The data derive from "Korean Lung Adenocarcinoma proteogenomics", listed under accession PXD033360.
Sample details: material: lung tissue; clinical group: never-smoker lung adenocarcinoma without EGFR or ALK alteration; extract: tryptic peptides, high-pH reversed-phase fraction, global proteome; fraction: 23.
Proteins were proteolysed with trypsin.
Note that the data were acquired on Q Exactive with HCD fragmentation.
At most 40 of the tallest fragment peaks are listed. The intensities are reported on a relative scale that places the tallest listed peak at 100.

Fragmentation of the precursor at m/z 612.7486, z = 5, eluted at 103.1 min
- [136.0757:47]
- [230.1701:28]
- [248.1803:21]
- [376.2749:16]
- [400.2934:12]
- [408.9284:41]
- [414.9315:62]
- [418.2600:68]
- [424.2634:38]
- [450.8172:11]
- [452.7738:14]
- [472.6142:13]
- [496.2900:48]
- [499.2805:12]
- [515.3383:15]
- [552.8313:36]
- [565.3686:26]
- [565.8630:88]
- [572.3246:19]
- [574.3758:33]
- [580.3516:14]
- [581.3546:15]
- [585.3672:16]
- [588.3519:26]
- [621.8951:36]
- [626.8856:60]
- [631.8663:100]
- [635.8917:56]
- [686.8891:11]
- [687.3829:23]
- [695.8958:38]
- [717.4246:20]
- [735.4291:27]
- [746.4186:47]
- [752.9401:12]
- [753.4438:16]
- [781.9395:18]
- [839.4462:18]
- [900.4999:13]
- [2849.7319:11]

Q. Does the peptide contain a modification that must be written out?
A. Affirmative: a TMT 6/10/11-plex tag on the N-terminus, a TMT 6/10/11-plex tag on K1, oxidation on M6 and a TMT 6/10/11-plex tag on K22.

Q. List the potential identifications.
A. [TMT6plex]-K[TMT6plex]LVTEM[Oxidation]GTYATQSALSSSRPTK[TMT6plex] [99%]

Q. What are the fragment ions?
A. 136.08 imm. Y; 230.17 cleaved tag; 376.27 y1; 400.29 b3²⁺; 450.82 b4²⁺; 452.77 y6²⁺; 496.29 y7²⁺; 515.34 b5²⁺; 552.83 y8²⁺; 574.38 y3; 588.35 y9²⁺; 631.87 y10²⁺; 686.89 y11-H2O²⁺; 687.38 y11-NH3²⁺; 695.90 y11²⁺; 746.42 y12²⁺; 781.94 y13²⁺

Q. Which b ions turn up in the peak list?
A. b3, b4 and b5.

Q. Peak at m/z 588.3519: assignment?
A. Peak at m/z 588.3519, assigned y9²⁺: the last 9 residues (ALSSSRPTK), charge 2+.

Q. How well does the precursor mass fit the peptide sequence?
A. The error is +4.1 ppm relative to the theoretical m/z of 612.7461.